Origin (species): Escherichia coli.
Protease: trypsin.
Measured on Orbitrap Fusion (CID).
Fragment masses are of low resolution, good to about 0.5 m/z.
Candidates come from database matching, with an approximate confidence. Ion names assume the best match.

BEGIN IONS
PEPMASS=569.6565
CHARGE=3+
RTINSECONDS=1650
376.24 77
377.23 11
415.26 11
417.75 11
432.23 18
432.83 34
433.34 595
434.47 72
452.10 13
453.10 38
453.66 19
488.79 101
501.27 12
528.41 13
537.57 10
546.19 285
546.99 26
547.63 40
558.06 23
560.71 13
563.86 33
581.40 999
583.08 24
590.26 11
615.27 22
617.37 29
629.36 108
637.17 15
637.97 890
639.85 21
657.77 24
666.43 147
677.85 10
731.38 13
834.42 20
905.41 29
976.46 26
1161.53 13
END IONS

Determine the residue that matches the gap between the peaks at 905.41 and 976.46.
Here the gap is 71.05, a match for alanine (A) with its residue mass of 71.04.

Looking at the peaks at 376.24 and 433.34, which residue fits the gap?
The gap amounts to 57.10; the matching residue is glycine (G) at residue mass 57.02.

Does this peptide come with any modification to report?
Yes. To be listed: a TMT 6/10/11-plex tag on the N-terminus and a TMT 6/10/11-plex tag on K13.

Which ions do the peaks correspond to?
{"376.24": "y1+ +K[TMT6plex]", "433.34": "y2+ +G", "617.37": "y4+ +AL", "590.26": "b4+", "834.42": "b6+ +PF", "905.41": "b7+ +A", "453.10": "b7++", "976.46": "b8+ +A", "488.79": "b8++", "1161.53": "b10+ +NA", "581.40": "b10++", "637.97": "b11++ +L", "666.43": "b12++ +G", "546.19": "b9++ or y3+", "563.86": "precursor-H2O+++", "377.23": "y1+ M+1", "434.47": "y2+ M+1"}

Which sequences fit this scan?
1. [TMT6plex]-TGDSPFAANALGK[TMT6plex] (prob. 0.99)

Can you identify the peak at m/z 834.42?
m/z 834.42 is labelled b6+, which refers to the first 6 residues (TGDSPF), charge 1+.

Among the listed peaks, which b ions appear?
b4, b6, b7, b8, b10, b11 and b12.